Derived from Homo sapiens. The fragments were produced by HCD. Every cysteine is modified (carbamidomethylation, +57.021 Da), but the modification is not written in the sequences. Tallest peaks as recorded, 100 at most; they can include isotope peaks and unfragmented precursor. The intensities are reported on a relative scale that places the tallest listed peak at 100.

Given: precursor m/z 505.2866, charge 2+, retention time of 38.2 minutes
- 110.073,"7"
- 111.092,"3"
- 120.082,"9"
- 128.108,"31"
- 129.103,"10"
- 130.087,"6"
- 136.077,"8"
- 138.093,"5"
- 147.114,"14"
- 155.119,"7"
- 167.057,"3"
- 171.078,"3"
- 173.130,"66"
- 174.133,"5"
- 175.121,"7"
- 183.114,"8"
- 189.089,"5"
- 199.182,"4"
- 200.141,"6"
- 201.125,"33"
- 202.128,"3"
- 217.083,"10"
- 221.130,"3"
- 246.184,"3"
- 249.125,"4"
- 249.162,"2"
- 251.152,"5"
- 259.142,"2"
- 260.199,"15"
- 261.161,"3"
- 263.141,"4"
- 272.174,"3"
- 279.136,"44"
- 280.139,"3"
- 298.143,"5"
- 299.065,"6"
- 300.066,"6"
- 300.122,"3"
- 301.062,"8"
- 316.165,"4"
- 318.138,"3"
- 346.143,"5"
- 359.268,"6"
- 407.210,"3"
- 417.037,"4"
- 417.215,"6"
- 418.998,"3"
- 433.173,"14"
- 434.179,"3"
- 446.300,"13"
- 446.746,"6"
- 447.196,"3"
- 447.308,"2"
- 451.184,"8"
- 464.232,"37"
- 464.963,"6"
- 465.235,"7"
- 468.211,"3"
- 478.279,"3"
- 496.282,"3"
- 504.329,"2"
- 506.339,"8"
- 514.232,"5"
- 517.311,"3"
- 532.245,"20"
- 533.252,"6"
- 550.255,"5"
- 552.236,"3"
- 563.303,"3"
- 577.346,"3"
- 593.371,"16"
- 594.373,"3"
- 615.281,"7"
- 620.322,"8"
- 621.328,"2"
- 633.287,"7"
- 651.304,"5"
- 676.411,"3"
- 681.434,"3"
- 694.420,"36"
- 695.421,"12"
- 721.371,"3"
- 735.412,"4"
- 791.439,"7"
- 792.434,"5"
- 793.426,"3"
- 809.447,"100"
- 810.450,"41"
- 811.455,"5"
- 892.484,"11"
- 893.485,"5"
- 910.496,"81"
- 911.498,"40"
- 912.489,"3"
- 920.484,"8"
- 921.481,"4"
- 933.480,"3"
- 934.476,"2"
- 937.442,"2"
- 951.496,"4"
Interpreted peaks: 147.114 y1, 260.199 y2, 359.268 y3, 446.300 y4, 593.371 y5, 694.420 y6, 809.447 y7, 910.496 y8, 201.125 b2, 651.304 b6, 129.103 y1-H2O, 130.087 y1-NH3, 676.411 y6-H2O, 791.439 y7-H2O, 892.484 y8-H2O, 446.746 y8-H2O++, 183.114 b2-H2O, 298.143 b3-H2O, 633.287 b6-H2O, 173.130 a2, 496.282 precursor-H2O++, 189.089 internal TD-CO, 217.083 internal TD, 221.130 internal TF-CO, 249.125 internal TF, 451.184 internal DTFS, 120.082 F immonium, 174.133 a2 13C, 202.128 b2 13C, 594.373 y5 13C, 695.421 y6 13C, 810.450 y7 13C, 811.455 y7 13C2, 893.485 y8-H2O 13C, 911.498 y8 13C
Sequence: VTDTFSVIK (confidence 99%)
Molecular formula: C46H76N10O15
Precursor mass error: +9.4 ppm
Explained intensity: 60%
Bonds covered: 8 of 8
Precursor neutral mass: 1008.559 Da